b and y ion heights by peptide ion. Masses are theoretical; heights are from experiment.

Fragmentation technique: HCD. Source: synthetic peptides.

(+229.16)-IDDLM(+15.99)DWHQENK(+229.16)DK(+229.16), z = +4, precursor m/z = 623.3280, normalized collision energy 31
376.276 12 y1
452.926 45 y7(3+)
458.281 6 b2
481.805 18 y4(2+)
491.303 3 y2
514.952 76 y8(3+)
546.327 45 y5(2+)
553.295 6 y9(3+)
573.308 27 b3
610.356 100 y6(2+)
636.300 9 b8(2+)
640.001 15 y11(3+)
678.885 52 y7(2+)
686.392 15 b4
700.329 6 b9(2+)
705.679 6 b13(3+)
764.851 3 b10(2+)
771.925 6 y8(2+)
829.439 12 y9(2+)
833.428 6 b5
948.455 45 b6
1134.534 9 b7

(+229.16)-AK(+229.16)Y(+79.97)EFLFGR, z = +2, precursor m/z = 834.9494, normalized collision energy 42
175.119 100 y1
232.140 57 y2
301.207 45 b1
379.209 74 y3
492.293 35 y4
515.772 56 b4(2+)
589.307 48 b5(2+)
639.361 68 y5
645.849 33 b6(2+)
658.465 25 b2
719.383 8 b7(2+)
747.894 10 b8(2+)
768.404 14 y6
901.495 7 b3
1011.434 10 y7
1030.537 22 b4
1177.606 10 b5
1290.690 5 b6
1494.780 17 b8

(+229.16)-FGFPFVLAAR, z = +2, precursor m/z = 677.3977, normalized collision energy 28
175.119 100 y1
246.156 6 y2
317.193 9 y3
377.239 70 b1
430.277 8 y4
434.260 35 b2
529.346 5 y5
581.328 85 b3
773.467 85 y7
825.450 37 b5
920.535 10 y8
924.518 45 b6
977.557 49 y9
1037.602 21 b7
1108.639 13 b8
1179.676 22 b9

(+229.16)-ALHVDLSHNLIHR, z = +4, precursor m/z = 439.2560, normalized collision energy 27
156.593 2 y2(2+)
175.119 26 y1
213.135 2 y3(2+)
269.677 4 y4(2+)
276.179 59 b3(2+)
301.207 8 b1
312.178 39 y2
325.713 10 b4(2+)
326.698 13 y5(2+)
368.212 26 b8(3+)
383.226 32 b5(2+)
395.228 11 y6(2+)
401.891 2 y10(3+)
406.226 100 b9(3+)
414.291 53 b2
425.262 72 y3
438.744 28 y7(2+)
443.921 20 b10(3+)
447.578 3 y11(3+)
481.615 1 b11(3+)
483.285 23 b7(2+)
495.286 17 y8(2+)
527.302 3 b12(3+)
538.346 40 y4
551.350 35 b3
551.814 22 b8(2+)
552.799 51 y9(2+)
602.333 39 y10(2+)
608.835 19 b9(2+)
650.419 2 b4
652.389 35 y5
665.377 11 b10(2+)
721.919 4 b11(2+)
765.446 4 b5
789.448 5 y6
790.449 1 b12(2+)
876.480 5 y7
878.530 4 b6
965.562 8 b7

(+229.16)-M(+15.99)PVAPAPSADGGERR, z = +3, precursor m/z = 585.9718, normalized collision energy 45
166.114 40 y2(2+)
175.119 100 y1
259.146 4 y4(2+)
287.656 85 y5(2+)
331.220 16 y2
377.206 75 b1
380.688 6 y7(2+)
424.204 6 y8(2+)
472.731 42 y9(2+)
474.258 3 b2
508.249 6 y10(2+)
556.776 20 y11(2+)
573.327 26 b3
574.306 41 y5
592.294 7 y12(2+)
644.364 57 b4
689.333 7 y6
690.355 8 y14(2+)
760.370 5 y7
812.454 4 b6
847.402 5 y8
944.454 13 y9
1015.492 3 y10
1112.544 5 y11
1183.581 3 y12

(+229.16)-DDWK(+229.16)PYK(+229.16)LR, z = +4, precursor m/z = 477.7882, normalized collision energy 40
175.119 75 y1
288.203 7 y2
323.234 2 y3(2+)
345.197 31 b1
404.766 2 y4(2+)
421.616 4 y6(3+)
453.292 34 y5(2+)
460.224 100 b2
483.643 52 y7(3+)
502.284 47 b4(2+)
521.985 19 y8(3+)
540.983 24 b7(3+)
550.811 1 b5(2+)
578.678 25 b8(3+)
631.921 2 y6(2+)
632.342 7 b6(2+)
645.461 2 y3
646.303 9 b3
808.524 3 y4
905.577 34 y5
1003.561 1 b4

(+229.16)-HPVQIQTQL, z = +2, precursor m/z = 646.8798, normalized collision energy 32
132.102 2 y1
260.160 18 y2
346.208 100 b4(2+)
361.208 19 y3
367.229 64 b1
402.750 37 b5(2+)
464.282 3 b2
466.779 49 b6(2+)
489.267 5 y4
517.303 24 b7(2+)
563.350 41 b3
581.333 5 b8(2+)
691.409 53 b4
804.493 41 b5
932.552 28 b6
1033.599 7 b7

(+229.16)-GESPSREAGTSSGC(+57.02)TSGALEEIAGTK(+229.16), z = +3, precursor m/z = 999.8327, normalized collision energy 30
287.192 3 b1
376.276 20 y1
416.234 14 b2
422.230 5 b6(2+)
477.323 12 y2
486.751 5 b7(2+)
503.266 6 b3
522.270 3 b8(2+)
534.345 58 y3
605.382 74 y4
644.820 4 b11(2+)
688.336 4 b12(2+)
718.466 29 y5
796.862 8 b14(2+)
847.509 30 y6
890.902 15 b16(2+)
919.413 22 b17(2+)
949.472 4 y17(2+)
954.931 53 b18(2+)
972.495 6 b7
976.551 32 y7
1011.473 54 b19(2+)
1075.995 60 b20(2+)
1089.635 23 y8
1140.516 100 b21(2+)
1160.672 5 y9
1197.058 64 b22(2+)
1201.601 4 b10
1217.694 10 y10
1232.577 46 b23(2+)
1248.116 10 y23(2+)
1261.087 13 b24(2+)
1291.632 20 y24(2+)
1304.726 10 y11
1311.611 10 b25(2+)
1405.774 5 y12

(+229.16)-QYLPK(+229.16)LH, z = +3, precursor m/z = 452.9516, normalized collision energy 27
156.077 100 y1
269.161 17 y2
358.229 17 b1
362.239 29 y4(2+)
418.781 2 y5(2+)
521.292 42 b2
544.847 75 b5(2+)
601.389 89 b6(2+)
626.419 4 y3
634.376 23 b3
723.471 15 y4

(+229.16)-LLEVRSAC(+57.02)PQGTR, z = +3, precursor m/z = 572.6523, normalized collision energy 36
175.119 40 y1
276.167 1 y2
279.653 5 y5(2+)
333.188 3 y3
343.254 16 b1
359.669 3 y6(2+)
420.779 10 b5(2+)
456.338 14 b2
461.247 2 y4
464.295 4 b6(2+)
499.813 4 b7(2+)
516.754 2 y9(2+)
558.299 36 y5
566.288 100 y10(2+)
579.829 23 b8(2+)
585.381 57 b3
628.355 2 b9(2+)
630.809 2 y11(2+)
684.449 7 b4
687.351 11 y12(2+)
692.384 13 b10(2+)
718.330 10 y6
720.895 14 b11(2+)
771.419 15 b12(2+)
789.367 10 y7
876.399 19 y8